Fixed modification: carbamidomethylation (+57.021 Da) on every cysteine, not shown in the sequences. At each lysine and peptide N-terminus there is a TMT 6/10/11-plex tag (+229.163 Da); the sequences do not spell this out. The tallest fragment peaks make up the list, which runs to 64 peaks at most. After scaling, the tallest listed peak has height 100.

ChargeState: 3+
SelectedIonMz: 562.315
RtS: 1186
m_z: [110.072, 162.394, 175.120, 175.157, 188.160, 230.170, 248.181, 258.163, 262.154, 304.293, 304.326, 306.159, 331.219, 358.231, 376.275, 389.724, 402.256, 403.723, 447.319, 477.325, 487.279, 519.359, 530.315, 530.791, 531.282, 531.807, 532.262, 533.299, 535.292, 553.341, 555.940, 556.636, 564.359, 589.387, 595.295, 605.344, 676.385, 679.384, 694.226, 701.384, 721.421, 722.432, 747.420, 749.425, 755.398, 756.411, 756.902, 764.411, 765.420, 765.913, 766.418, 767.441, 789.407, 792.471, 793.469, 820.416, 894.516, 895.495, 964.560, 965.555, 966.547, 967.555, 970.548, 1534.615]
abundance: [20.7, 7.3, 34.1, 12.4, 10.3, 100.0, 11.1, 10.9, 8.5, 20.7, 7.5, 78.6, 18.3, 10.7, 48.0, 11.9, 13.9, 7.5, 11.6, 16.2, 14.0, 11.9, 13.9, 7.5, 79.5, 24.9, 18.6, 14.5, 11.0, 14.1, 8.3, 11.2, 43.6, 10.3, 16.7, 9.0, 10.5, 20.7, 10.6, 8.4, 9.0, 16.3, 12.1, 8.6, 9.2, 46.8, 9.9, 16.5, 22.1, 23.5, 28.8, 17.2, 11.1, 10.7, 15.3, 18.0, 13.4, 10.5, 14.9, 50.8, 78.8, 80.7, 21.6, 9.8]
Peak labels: whole tag at 230.170; y1+ at 376.275; y3+ at 564.359; y5+ at 766.418; y4+ at 679.384; y2+ at 477.325; prec-NH3+++ at 556.636; b4-NH3+ at 789.407; b2++ at 258.163; b4++ at 403.723
Putative peptide: REYQLSDSTK [probable, 90%]
Chemical formula: C67[13C]8H123N17[15N]2O24
Calculated monoisotopic mass: 1683.9197 Da
Bond coverage: 7 of 9
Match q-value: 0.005
Species: Rattus norvegicus

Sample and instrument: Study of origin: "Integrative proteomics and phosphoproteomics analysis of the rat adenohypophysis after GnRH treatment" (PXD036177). The sample analysed here came from Rattus norvegicus. Sample conditions: material: adenohypophysis; multiplexed conditions: negative control and GnRH (gonadorelin) treated. Proteins were cut into peptides with trypsin. Fragment spectra were generated by HCD and measured on Q Exactive HF.